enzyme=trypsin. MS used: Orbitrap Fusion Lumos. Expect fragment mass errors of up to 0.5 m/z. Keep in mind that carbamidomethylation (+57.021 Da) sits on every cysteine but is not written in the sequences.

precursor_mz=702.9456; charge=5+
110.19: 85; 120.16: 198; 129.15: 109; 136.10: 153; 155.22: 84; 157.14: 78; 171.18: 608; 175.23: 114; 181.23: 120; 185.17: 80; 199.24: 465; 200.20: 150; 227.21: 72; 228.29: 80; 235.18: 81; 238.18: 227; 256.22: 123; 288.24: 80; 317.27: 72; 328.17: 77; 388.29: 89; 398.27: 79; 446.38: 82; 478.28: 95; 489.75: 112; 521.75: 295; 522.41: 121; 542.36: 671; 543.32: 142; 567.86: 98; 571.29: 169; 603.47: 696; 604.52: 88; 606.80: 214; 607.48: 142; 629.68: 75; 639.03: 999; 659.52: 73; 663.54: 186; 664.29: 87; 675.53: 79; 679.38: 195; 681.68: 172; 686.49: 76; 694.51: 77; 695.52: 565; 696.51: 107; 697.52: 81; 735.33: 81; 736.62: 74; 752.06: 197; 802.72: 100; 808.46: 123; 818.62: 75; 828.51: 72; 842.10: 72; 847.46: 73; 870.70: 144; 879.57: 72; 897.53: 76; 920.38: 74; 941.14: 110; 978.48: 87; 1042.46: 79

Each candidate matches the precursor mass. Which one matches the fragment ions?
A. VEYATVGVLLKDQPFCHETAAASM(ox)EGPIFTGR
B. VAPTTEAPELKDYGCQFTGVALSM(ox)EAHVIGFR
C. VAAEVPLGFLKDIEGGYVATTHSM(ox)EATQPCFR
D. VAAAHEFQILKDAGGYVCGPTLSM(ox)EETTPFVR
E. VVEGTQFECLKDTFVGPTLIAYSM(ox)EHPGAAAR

Answer: E (VVEGTQFECLKDTFVGPTLIAYSM(ox)EHPGAAAR).

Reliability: 99%
Peak annotations:
immonium H: 110.19
immonium F: 120.16
immonium Y: 136.10
y1-H2O: 157.14
a2: 171.18
y1: 175.23
b2-H2O: 181.23
b2: 199.24
y3: 317.27
b3: 328.17
y4: 388.29
y9++: 478.28
y10++: 521.75
y6: 542.36
y6 M+1: 543.32
y16+++: 567.86
y11++: 603.47
y12++: 639.03
y7: 679.38
y13++: 695.52
y14++: 752.06
y15++: 802.72
y8: 808.46
y16-H2O++: 842.10
y17++: 879.57
y10: 1042.46